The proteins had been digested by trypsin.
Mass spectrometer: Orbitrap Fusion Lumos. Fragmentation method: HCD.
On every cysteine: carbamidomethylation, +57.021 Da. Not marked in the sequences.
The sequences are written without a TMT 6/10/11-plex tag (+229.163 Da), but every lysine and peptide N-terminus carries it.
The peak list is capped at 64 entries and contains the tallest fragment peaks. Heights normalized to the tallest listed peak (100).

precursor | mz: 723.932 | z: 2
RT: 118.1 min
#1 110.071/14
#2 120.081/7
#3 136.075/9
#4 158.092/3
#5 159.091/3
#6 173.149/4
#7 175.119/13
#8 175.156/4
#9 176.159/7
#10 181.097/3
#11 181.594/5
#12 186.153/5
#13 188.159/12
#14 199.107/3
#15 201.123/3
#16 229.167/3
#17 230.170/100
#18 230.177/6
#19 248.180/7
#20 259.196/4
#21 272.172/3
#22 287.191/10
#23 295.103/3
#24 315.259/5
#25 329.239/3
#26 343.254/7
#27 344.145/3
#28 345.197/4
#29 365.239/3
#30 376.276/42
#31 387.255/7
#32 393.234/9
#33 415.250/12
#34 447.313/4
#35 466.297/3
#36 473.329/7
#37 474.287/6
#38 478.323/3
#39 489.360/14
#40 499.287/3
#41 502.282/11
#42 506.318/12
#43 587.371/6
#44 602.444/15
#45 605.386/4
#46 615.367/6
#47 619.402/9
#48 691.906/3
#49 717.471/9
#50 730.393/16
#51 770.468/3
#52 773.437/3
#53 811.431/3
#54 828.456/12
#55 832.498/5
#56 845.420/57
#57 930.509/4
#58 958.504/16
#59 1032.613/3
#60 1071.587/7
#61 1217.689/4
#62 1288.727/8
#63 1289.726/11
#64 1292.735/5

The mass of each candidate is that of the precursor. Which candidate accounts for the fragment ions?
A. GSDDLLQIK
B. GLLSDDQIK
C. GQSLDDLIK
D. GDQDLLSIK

C, sequence GQSLDDLIK. Matched b and y ions per candidate: 5 for A, 5 for B, 14 for C and 5 for D.

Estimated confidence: 99%
Annotated peaks: {"376.276": "y1+", "489.360": "y2+", "602.444": "y3+", "717.471": "y4+", "832.498": "y5+", "1032.613": "y7+", "287.191": "b1+", "415.250": "b2+", "502.282": "b3+", "615.367": "b4+", "730.393": "b5+", "845.420": "b6+", "958.504": "b7+", "1071.587": "b8+", "259.196": "a1+", "387.255": "a2+", "474.287": "a3+", "587.371": "a4+", "930.509": "a7+", "201.123": "internal-SL", "344.145": "internal-LDD", "230.170": "intact tag"}